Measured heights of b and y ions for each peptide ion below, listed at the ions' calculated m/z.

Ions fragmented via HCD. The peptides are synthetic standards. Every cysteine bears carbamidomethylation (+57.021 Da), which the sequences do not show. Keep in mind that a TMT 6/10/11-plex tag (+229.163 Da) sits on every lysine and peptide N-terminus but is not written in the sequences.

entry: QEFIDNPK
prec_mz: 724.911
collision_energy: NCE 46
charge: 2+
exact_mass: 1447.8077
msms:
  358.229: 72  # b1+
  376.276: 37  # y1+
  473.328: 82  # y2+
  487.271: 100  # b2+
  587.371: 16  # y3+
  634.340: 51  # b3+
  702.398: 10  # y4+
  747.424: 12  # b4+
  862.451: 37  # b5+
  976.494: 9  # b6+

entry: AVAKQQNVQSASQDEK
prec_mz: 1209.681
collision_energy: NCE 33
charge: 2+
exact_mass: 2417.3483
msms:
  301.207: 29  # b1+
  376.276: 46  # y1+
  400.276: 30  # b2+
  471.313: 16  # b3+
  505.318: 100  # y2+
  620.345: 28  # y3+
  748.404: 17  # y4+
  828.571: 52  # b4+
  835.436: 40  # y5+
  906.473: 20  # y6+
  956.629: 29  # b5+
  993.505: 36  # y7+
  1010.047: 23  # y14++
  1059.581: 30  # y15++
  1121.564: 27  # y8+
  1198.731: 43  # b7+
  1297.799: 29  # b8+
  1334.675: 32  # y10+
  1425.858: 26  # b9+
  1914.045: 25  # b14+

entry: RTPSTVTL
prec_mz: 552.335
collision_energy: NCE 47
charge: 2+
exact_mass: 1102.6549
msms:
  132.102: 68  # y1+
  233.150: 100  # y2+
  336.206: 55  # b4++
  386.271: 54  # b1+
  386.729: 87  # b5++
  436.264: 21  # b6++
  486.787: 9  # b7++
  487.319: 14  # b2+
  617.350: 6  # y6+
  671.404: 21  # b4+
  772.451: 58  # b5+
  871.520: 9  # b6+

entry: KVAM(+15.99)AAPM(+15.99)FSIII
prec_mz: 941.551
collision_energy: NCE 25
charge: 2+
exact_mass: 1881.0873
msms:
  245.186: 3  # y2+
  523.825: 7  # b6++
  587.428: 1  # b1+
  645.869: 9  # b8++
  686.497: 2  # b2+
  719.404: 22  # b9++
  757.534: 1  # b3+
  762.920: 49  # b10++
  819.462: 97  # b11++
  836.459: 14  # y7+
  876.004: 100  # b12++
  904.569: 2  # b4+
  907.496: 1  # y8+
  975.606: 3  # b5+
  1046.643: 23  # b6+
  1290.731: 1  # b8+

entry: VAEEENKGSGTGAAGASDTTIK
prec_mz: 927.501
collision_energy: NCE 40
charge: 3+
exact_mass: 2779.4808
msms:
  329.239: 58  # b1+
  376.276: 100  # y1+
  400.276: 25  # b2+
  489.360: 38  # y2+
  529.318: 34  # b3+
  590.407: 25  # y3+
  629.856: 16  # b7++
  658.361: 35  # b4+
  691.455: 61  # y4+
  701.883: 6  # b9++
  730.393: 15  # b10++
  780.917: 12  # b11++
  787.404: 33  # b5+
  806.482: 13  # y5+
  809.428: 34  # b12++
  844.946: 33  # b13++
  880.465: 19  # b14++
  893.514: 24  # y6+
  901.446: 17  # b6+
  908.976: 19  # b15++
  940.528: 3  # y16++
  944.494: 10  # b16++
  964.551: 10  # y7+
  988.010: 8  # b17++
  997.550: 6  # y17++
  1021.573: 23  # y8+
  1045.524: 33  # b18++
  1062.071: 5  # y18++
  1092.610: 20  # y9+
  1126.592: 6  # y19++
  1146.571: 5  # b20++
  1163.647: 8  # y10+
  1191.113: 5  # y20++
  1220.668: 15  # y11+
  1226.632: 9  # y21++
  1258.704: 5  # b7+
  1321.716: 4  # y12+
  1378.738: 5  # y13+
  1402.758: 5  # b9+
  1465.770: 4  # y14+
  1522.791: 7  # y15+